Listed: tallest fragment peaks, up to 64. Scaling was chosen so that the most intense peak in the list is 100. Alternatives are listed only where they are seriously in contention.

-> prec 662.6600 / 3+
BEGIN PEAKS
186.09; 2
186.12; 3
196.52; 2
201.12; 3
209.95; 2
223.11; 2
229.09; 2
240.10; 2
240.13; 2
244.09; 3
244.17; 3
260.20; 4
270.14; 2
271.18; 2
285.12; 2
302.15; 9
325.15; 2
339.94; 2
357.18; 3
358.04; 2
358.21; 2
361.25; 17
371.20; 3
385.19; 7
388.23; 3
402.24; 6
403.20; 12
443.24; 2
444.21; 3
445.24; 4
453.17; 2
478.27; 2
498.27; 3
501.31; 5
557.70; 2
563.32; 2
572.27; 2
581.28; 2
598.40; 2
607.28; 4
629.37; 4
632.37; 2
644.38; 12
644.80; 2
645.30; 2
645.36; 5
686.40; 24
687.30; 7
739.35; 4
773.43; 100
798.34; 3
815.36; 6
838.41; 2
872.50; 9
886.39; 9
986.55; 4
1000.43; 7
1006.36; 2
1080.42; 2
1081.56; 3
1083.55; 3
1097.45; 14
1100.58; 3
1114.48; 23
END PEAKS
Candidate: KEDAQDQANNVSGQINVR (99%)
Modifications: none | Monoisotopic mass: 1984.9562 Da | Cleavages seen: 12 of 17 | Source protein: Phosphopantothenoylcysteine decarboxylase subunit SIS2 (SIS2, P36024) | Taxon: Saccharomyces cerevisiae | Measured neutral mass: 1984.958 Da | Order not shown by the fragments: K1-A4, N16-R18
Fragment annotation:
BEGIN PEAKS
186.09; 2 [AN internal]
186.12; 3 [none]
196.52; 2 [none]
201.12; 3 [none]
209.95; 2 [none]
223.11; 2 [none]
229.09; 2 [NN internal]
240.10; 2 [none]
240.13; 2 [b2-H2O]
244.09; 3 [QD internal]
244.17; 3 [none]
260.20; 4 [none]
270.14; 2 [none]
271.18; 2 [none]
285.12; 2 [none]
302.15; 9 [none]
325.15; 2 [none]
339.94; 2 [none]
357.18; 3 [none]
358.04; 2 [none]
358.21; 2 [none]
361.25; 17 [none]
371.20; 3 [y3-NH3]
385.19; 7 [none]
388.23; 3 [y3]
402.24; 6 [none]
403.20; 12 [none]
443.24; 2 [none]
444.21; 3 [b4]
445.24; 4 [none]
453.17; 2 [none]
478.27; 2 [none]
498.27; 3 [none]
501.31; 5 [y4]
557.70; 2 [none]
563.32; 2 [none]
572.27; 2 [b5]
581.28; 2 [none]
598.40; 2 [none]
607.28; 4 [b11^2+]
629.37; 4 [y5]
632.37; 2 [none]
644.38; 12 [none]
644.80; 2 [none]
645.30; 2 [none]
645.36; 5 [none]
686.40; 24 [y6]
687.30; 7 [b6]
739.35; 4 [none]
773.43; 100 [y7]
798.34; 3 [none]
815.36; 6 [b7]
838.41; 2 [none]
872.50; 9 [y8]
886.39; 9 [b8]
986.55; 4 [y9]
1000.43; 7 [b9]
1006.36; 2 [none]
1080.42; 2 [none]
1081.56; 3 [none]
1083.55; 3 [y10-NH3]
1097.45; 14 [b10-NH3]
1100.58; 3 [y10]
1114.48; 23 [b10]
END PEAKS

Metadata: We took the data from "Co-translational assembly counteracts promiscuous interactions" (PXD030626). Sample: Saccharomyces cerevisiae. Experimental condition: material: affinity pull-down eluate. Digestion of the proteins employed trypsin. The instrument in this experiment was Orbitrap Fusion Lumos. Fragments with a clear isotope pattern were recalculated as singly charged ions.